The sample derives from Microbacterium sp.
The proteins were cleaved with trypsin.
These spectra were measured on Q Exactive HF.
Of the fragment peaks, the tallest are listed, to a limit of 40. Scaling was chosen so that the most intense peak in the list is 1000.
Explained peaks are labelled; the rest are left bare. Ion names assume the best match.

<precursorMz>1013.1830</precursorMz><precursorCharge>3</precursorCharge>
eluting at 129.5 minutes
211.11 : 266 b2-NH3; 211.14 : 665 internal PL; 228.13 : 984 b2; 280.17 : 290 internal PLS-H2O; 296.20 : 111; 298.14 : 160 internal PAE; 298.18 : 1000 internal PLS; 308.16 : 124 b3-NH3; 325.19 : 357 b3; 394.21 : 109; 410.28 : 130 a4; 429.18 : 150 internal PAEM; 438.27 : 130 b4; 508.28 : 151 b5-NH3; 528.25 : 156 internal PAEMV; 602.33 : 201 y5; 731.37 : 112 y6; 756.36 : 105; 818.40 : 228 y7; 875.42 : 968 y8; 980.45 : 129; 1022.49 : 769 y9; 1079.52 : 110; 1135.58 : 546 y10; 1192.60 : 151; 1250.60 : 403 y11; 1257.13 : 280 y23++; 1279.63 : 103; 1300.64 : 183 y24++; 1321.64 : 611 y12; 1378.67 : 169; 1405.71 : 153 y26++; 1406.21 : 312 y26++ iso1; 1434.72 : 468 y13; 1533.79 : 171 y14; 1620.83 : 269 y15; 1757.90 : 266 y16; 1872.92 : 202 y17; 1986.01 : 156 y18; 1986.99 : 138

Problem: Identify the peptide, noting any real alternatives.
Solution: INPLSPAEMVIDHSVIADLFGSENALER [99%]

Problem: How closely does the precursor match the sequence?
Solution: With a calculated m/z of 1013.1815, the error comes to +1.5 ppm.

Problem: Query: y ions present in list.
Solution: y5, y6, y7, y8, y9, y10, y11, y12, y13, y14, y15, y16, y17, y18, y23, y24 and y26.